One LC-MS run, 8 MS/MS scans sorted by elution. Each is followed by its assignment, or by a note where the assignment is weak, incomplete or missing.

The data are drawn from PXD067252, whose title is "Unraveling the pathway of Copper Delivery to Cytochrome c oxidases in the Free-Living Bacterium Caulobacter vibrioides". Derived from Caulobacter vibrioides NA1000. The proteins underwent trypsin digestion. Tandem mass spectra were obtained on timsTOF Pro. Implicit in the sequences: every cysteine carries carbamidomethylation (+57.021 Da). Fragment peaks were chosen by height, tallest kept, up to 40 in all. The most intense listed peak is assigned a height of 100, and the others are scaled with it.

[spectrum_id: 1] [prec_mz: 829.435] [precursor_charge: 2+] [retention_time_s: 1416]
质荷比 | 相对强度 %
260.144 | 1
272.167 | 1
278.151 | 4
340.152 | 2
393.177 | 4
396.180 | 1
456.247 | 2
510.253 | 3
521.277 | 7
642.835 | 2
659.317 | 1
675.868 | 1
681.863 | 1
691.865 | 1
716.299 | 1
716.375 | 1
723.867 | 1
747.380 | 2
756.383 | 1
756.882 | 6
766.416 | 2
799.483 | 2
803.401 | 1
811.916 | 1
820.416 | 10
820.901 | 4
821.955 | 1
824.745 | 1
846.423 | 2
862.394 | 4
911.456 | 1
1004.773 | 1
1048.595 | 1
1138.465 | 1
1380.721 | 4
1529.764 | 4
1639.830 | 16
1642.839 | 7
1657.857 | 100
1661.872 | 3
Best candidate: QVEVALRPEDKDMK
Match probability: 0.90
Modified residues: none; Organism: Caulobacter vibrioides
Annotated peaks:
y2-H2O+ 260.144
y2+ 278.151
b3-NH3+ 340.152
y3+ 393.177
b4+ 456.247
b5-NH3+ 510.253
y4+ 521.277
y11-NH3++ 642.835
b12-H2O++ 681.863
internal PEDKDM 716.299
b13-H2O++ 747.380
b13++ 756.383
y13-NH3++ 756.882
parent-H2O++ 820.416
y7+ 862.394
b12+ 1380.721
parent+ 1657.857

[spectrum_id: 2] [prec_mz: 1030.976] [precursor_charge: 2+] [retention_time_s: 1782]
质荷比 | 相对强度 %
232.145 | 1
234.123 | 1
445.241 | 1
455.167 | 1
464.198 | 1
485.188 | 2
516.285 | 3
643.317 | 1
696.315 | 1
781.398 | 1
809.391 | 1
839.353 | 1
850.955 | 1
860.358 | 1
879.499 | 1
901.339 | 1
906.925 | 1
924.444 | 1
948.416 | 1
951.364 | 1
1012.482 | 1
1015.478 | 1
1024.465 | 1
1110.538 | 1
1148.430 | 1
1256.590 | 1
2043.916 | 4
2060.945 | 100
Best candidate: LHGEMQINGEFSSDAAAAGR
Match probability: 0.60
Other contenders: something else (confidence 0.40)
Annotated peaks:
y6+ 516.285
b6+ 696.315
a7+ 781.398
b7+ 809.391
b11+ 1256.590
parent+ 2060.945

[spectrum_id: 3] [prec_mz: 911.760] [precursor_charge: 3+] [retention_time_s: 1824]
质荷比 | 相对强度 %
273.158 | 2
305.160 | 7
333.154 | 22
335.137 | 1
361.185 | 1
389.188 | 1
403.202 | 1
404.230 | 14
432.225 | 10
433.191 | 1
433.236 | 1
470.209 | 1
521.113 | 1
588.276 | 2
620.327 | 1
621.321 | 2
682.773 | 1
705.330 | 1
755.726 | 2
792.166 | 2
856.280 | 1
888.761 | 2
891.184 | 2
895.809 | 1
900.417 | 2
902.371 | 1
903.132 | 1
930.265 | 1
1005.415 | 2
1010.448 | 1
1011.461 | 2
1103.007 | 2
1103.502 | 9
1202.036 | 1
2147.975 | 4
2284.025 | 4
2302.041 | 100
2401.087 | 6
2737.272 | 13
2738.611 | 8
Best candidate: AGGFVPGGASLHNCMSDHGPDVASHKK
Match probability: 0.60
Other contenders: something else (confidence 0.40)
Annotated peaks:
a4+ 305.160
b4+ 333.154
internal GGFV 361.185
a5+ 404.230
b5+ 432.225
y18++ 1010.448
y21++ 1103.007
y20+ 2147.975
y22-H2O+ 2284.025
y22+ 2302.041
y23+ 2401.087

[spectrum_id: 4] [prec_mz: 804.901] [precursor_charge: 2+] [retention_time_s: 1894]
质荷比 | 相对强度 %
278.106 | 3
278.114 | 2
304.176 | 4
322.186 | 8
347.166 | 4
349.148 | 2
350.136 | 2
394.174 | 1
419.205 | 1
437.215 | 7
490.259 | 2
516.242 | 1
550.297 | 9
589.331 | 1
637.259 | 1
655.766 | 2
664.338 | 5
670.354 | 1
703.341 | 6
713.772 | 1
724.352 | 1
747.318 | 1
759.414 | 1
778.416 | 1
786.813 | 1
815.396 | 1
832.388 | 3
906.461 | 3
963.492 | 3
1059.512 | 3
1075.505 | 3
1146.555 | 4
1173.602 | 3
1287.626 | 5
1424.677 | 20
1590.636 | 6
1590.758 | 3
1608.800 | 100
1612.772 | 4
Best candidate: ALHDINLEINEGDR
Match probability: 0.99
Modified residues: none; Organism: Caulobacter vibrioides
Annotated peaks:
b3-H2O+ 304.176
b3+ 322.186
y3+ 347.166
b4-H2O+ 419.205
b4+ 437.215
b5+ 550.297
b6+ 664.338
y6+ 703.341
b7-H2O+ 759.414
y7+ 832.388
b8+ 906.461
y9+ 1059.512
y11+ 1287.626
y12+ 1424.677
parent+ 1608.800
Likely also present: YNALADQGWVSQQK (2+), giving b2+ 278.114, b3+ 349.148, y4+ 490.259, y5+ 589.331, y10+ 1146.555

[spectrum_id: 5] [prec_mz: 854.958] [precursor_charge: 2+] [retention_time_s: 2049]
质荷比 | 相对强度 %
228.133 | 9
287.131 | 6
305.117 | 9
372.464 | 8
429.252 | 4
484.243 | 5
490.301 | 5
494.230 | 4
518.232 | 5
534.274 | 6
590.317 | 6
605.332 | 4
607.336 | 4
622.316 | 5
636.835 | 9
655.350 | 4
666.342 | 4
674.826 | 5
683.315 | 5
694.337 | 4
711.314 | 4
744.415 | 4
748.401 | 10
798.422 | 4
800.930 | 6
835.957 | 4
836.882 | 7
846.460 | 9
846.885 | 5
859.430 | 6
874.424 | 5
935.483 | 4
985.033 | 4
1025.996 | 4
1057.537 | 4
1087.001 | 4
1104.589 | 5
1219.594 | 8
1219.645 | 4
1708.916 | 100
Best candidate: LTKFDLGNETSALTAK
Match probability: 0.60
Other contenders: something else (confidence 0.40)
Annotated peaks:
b4+ 490.301
b5+ 605.332
y15++ 798.422
parent-NH3++ 846.460
y11+ 1104.589
y12+ 1219.594
parent+ 1708.916

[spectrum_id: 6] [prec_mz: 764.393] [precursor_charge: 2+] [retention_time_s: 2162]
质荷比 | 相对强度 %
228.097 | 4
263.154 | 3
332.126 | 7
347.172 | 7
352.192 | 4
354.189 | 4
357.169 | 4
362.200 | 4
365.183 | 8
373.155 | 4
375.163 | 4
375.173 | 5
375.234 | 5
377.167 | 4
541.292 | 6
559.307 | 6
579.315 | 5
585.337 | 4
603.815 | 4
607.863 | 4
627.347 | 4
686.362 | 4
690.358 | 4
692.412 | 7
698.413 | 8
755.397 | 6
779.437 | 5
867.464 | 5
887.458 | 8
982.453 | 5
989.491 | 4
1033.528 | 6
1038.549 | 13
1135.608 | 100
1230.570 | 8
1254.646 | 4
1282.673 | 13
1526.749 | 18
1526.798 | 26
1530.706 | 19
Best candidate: ASSFPTGTSLQIYR
Match probability: 0.45
Other contenders: ASSFPTGTSLQLYR (confidence 0.45)
Annotated peaks (first sequence):
b3-H2O+ 228.097
b4-H2O+ 375.163
y10-H2O++ 559.307
y4+ 579.315
y5+ 692.412
parent-H2O++ 755.397
y6+ 779.437
y9+ 1038.549
y10+ 1135.608
y11+ 1282.673

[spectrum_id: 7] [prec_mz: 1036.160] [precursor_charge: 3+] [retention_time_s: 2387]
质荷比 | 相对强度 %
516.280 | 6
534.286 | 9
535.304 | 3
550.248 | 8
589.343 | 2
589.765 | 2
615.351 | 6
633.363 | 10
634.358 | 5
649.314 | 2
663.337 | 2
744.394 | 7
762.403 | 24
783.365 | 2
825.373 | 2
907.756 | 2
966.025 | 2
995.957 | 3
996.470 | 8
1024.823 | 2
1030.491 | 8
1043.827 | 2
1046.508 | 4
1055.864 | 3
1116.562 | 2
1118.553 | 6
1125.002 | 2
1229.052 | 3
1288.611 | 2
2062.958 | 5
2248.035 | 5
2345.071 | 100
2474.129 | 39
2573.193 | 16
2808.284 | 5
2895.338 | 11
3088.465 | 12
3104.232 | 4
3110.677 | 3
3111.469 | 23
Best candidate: VLSSFVEPGEAPGQGTIVCDEEEIMEKR
Match probability: 0.60
Other contenders: something else (confidence 0.40)
Annotated peaks:
b5-H2O+ 516.280
b5+ 534.286
y9++ 589.765
b6-H2O+ 615.351
b6+ 633.363
b7-H2O+ 744.394
b7+ 762.403
y17++ 995.957
parent-NH3+++ 1030.491
b11+ 1116.562
y22-NH3++ 1229.052
y20+ 2248.035
y21+ 2345.071
y22+ 2474.129
y23+ 2573.193

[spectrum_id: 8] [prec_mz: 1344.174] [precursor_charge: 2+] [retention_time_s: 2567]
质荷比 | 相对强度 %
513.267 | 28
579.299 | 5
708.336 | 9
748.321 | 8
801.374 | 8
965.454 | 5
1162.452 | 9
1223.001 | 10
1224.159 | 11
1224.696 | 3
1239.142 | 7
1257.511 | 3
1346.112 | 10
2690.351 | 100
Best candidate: VDAVETWHYYAGAPISLTLSPPDGK
Match probability: 0.60
Other contenders: something else (confidence 0.40)
Annotated peaks:
y5+ 513.267
b7+ 801.374
y12+ 1224.696